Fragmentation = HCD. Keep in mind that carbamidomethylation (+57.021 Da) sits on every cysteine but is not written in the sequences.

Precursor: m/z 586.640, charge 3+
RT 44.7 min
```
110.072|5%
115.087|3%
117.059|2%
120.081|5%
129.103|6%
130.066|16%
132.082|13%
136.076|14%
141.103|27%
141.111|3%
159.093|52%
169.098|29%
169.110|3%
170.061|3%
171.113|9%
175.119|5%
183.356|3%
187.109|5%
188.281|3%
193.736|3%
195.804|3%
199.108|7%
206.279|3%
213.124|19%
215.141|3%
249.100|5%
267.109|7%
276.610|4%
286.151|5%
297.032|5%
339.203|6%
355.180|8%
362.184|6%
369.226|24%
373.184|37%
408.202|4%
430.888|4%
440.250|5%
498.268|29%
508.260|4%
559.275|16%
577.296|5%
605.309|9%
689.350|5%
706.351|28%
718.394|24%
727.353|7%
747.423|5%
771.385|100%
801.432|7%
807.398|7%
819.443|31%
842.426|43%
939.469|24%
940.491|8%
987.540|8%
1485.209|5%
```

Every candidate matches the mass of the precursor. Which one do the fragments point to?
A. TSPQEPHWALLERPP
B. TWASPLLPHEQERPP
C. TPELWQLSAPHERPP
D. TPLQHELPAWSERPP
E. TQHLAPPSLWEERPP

D
Ion types: b and y; matched: 3 for A, 3 for B, 4 for C, 11 for D and 3 for E.

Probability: 0.99
Explained peaks:
m/z 771.385: y_6
m/z 159.093: immonium W
m/z 842.426: y_7
m/z 373.184: internal-SER
m/z 819.443: b_7
m/z 169.098: internal-PA
m/z 498.268: y_4
m/z 706.351: b_6
m/z 141.103: internal-PA-CO
m/z 369.226: y_3
m/z 718.394: internal-PLQHEL
m/z 939.469: y_8
m/z 213.124: y_2
m/z 605.309: internal-PLQHE
m/z 171.113: a_2
m/z 355.180: internal-PAW
m/z 987.540: b_9
m/z 727.353: internal-PAWSER
m/z 267.109: internal-HE
m/z 199.108: b_2
m/z 801.432: b_7-H2O
m/z 339.203: internal-PLQ
m/z 286.151: internal-ER
m/z 249.100: internal-HE-H2O
m/z 110.072: immonium H
m/z 440.250: b_4